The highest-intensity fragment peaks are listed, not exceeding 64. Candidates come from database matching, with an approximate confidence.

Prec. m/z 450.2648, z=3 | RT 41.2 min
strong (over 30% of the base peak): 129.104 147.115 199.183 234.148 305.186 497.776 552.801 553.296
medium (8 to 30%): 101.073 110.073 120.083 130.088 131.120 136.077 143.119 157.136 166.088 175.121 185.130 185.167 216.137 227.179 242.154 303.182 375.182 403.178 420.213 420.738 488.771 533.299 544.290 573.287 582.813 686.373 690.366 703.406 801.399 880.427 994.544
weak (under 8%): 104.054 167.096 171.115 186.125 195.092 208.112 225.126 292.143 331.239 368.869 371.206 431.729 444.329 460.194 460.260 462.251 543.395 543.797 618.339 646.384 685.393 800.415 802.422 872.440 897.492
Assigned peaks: 147.115 -> y1 +K | 234.148 -> y2 +S | 305.186 -> y3 +A | 420.213 -> y4 +N[Deamidated] | 533.299 -> y5 +L | 646.384 -> y6 +I | 703.406 -> y7 +G | 420.738 -> y8++ +H | 897.492 -> y9 +G | 994.544 -> y10 +P | 497.776 -> y10++ | 227.179 -> b2 +LL | 129.104 -> y1-H2O | 130.088 -> y1-NH3 | 216.137 -> y2-H2O | 685.393 -> y7-H2O | 488.771 -> y10-H2O++ | 552.801 -> y11-H2O++ | 553.296 -> y11-NH3++ | 686.373 -> b7-NH3 | 199.183 -> a2 | 143.119 -> internal GI-CO | 167.096 -> internal GH-CO | 171.115 -> internal GI | 195.092 -> internal GH | 242.154 -> internal LQ | 292.143 -> internal PGH | 462.251 -> internal PGHGI | 101.073 -> immonium Q | 110.073 -> immonium H
Candidates:
* LLQPGHGILN[Deamidated]ASK: 0.99
Modifications: deamidation on N10
Calculated monoisotopic mass: 1347.7510 Da
Mass error: +15.9 ppm
Intensity explained: 71%
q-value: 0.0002
Neutral mass: 1347.773 Da
Order taken from the database: none

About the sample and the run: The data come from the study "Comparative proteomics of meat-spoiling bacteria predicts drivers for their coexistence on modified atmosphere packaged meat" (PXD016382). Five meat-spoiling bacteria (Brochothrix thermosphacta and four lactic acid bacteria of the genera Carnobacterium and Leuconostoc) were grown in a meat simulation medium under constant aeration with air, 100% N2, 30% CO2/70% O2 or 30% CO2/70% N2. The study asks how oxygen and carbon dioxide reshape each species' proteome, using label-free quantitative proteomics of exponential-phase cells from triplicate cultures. Digestion protease: trypsin. Fragmentation by HCD; spectra measured on Q Exactive HF-X.